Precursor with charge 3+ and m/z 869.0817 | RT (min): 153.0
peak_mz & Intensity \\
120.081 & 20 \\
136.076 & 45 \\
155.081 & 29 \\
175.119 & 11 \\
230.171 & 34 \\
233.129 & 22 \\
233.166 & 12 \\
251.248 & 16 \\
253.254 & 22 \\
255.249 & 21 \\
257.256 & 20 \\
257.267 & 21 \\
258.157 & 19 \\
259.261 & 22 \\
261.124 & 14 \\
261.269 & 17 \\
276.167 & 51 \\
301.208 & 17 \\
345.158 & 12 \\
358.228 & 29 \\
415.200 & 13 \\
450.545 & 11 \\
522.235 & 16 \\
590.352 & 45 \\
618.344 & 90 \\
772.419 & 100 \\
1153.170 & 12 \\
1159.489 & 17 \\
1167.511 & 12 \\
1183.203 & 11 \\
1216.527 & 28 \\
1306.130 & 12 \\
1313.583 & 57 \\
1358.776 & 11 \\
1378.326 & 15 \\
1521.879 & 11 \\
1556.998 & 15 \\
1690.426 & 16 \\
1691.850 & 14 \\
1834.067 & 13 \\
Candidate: [TMT6plex]-AGPYPGPPYYPGPYVYDMDTR 0.99
Chemical formula: C120[13C]4H170N25[15N]O34S; Calculated mass: 2604.2198 Da; Protein's organism: Mytilus galloprovincialis; Measured neutral mass: 2604.223 Da; Stretches of unproven order: P3-Y4, P5-G6, P7-Y10, G12-D17, M18-D19
Peak assignments: 136.076: immonium Y; 155.081: GP internal; 175.119: y1; 230.171: tag ion; 233.129: PY-CO internal; 258.157: y2-H2O; 261.124: PY internal; 276.167: y2; 301.208: b1; 358.228: b2; 415.200: GPYP internal; 522.235: y4; 590.352: a4; 618.344: b4; 772.419: b6; 1216.527: y10; 1313.583: y11

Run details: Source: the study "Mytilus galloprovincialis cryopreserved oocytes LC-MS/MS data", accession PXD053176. The sample was taken from Mytilus galloprovincialis. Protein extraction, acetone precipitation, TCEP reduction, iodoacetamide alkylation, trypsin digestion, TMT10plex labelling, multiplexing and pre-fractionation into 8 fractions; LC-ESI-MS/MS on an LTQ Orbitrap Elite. Experimental condition: material: oocytes; multiplexed conditions: seawater control, DMSO 1.5 M, ethylene glycol 1.5 M, each cryoprotectant with flash freezing or monitored slow freezing; fraction: 4. Protein digestion was performed with trypsin. Acquisition was done on LTQ Orbitrap Elite.